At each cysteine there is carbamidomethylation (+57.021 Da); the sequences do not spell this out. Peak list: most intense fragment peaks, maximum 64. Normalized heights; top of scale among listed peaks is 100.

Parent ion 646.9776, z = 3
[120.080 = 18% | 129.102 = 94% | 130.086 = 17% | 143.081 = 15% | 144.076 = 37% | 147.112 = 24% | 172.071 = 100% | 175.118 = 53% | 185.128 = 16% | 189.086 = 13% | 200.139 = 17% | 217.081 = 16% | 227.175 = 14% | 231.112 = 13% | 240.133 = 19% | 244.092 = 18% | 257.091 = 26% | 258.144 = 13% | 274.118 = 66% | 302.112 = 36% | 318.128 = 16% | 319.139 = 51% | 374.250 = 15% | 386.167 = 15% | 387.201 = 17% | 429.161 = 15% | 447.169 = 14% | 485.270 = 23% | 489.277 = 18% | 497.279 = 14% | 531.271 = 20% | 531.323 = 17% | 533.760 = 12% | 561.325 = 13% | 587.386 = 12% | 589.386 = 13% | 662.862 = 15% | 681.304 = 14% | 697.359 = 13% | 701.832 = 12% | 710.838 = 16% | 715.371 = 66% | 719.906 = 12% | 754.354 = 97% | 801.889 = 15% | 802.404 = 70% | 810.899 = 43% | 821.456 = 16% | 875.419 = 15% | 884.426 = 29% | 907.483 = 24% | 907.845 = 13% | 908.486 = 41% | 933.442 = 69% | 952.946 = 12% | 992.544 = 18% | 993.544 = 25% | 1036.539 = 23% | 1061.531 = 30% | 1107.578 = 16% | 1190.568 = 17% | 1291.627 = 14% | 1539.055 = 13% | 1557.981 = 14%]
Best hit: [Carbamyl]-QFLSETEKMSPEDRAK
How sure: 0.99
Modifications: carbamylation on the N-terminus
Calculated monoisotopic mass: 1937.9153 Da
Precursor error: -2.2 ppm
Bonds covered: 12 of 15
Observed mass: 1937.911 Da
Stretches of unproven order: T6-E7, P11-E12, R14-A15
Fragment ions: {"120.080": "imm F", "129.102": "y1-H2O", "130.086": "y1-NH3", "144.076": "a1", "147.112": "y1", "172.071": "b1", "189.086": "int. SE-CO", "200.139": "y2-H2O", "217.081": "int. SE", "240.133": "int. EK-H2O", "258.144": "int. EK", "302.112": "b2-NH3", "318.128": "int. SET", "319.139": "b2", "374.250": "y3", "429.161": "int. SPED", "447.169": "int. SETE", "489.277": "y4", "531.271": "y9++", "697.359": "y6-H2O", "701.832": "y12-H2O++", "710.838": "y12++", "715.371": "y6", "754.354": "y13++", "801.889": "y14-H2O++", "802.404": "y7", "810.899": "y14++", "875.419": "y15-H2O++", "884.426": "y15++", "933.442": "y8", "1061.531": "y9", "1291.627": "y11"}

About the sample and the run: In terms of species, the sample is from Homo sapiens. The sample: clinical group: histologically normal; time: fetal; material: testis; extract: basic reversed-phase peptide fractionation; method: basic reversed-phase fractionation, LTQ Orbitrap Elite; fraction: 27. The protease here was trypsin. The fragmentation method was HCD.